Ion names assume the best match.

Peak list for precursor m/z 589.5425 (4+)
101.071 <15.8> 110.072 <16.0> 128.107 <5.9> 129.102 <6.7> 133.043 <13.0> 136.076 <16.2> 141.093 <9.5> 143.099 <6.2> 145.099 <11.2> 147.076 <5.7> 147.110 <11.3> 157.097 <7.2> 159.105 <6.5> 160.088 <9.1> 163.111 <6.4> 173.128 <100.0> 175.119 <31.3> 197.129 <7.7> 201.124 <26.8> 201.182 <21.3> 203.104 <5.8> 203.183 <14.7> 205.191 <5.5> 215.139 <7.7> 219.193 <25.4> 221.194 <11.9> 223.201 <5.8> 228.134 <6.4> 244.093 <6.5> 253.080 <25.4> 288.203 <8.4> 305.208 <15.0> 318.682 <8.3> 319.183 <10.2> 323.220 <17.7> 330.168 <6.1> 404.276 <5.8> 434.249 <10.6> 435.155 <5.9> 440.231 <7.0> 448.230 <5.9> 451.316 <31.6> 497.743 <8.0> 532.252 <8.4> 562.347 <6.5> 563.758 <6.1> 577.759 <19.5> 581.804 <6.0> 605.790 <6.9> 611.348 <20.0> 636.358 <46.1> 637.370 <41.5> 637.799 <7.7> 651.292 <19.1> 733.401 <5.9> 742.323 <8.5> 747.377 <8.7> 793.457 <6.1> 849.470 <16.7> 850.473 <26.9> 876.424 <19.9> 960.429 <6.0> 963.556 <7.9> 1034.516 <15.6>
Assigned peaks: 110.07 (Imm-H), 133.04 (Imm-C(cam)), 440.23 (b4^2), 451.32 (y1), 497.74 (b5^2), 577.76 (b6^2), 611.35 (y2), 651.29 (b7^2)
Best match: [iTRAQ8plex]-HWHNDC[Carbamidomethyl]FIC[Carbamidomethyl]AVC[Carbamidomethyl]K[iTRAQ8plex] (90%)
Formula: C89[13C]14H155N29[15N]2O26S3
Monoisotopic mass: 2354.1332 Da
Intensity explained: 15%
From protein: Four and a half LIM domains protein 2 (C7M84_008844, A0A3R7P1C7)
Residues: 523-535
Species: Penaeus vannamei
Order not shown by the fragments: H1-N4, I8-V11

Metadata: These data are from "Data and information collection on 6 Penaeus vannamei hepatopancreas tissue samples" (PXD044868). Organism: Penaeus vannamei. Digestion: trypsin. The experiment used Q Exactive HF as its mass spectrometer.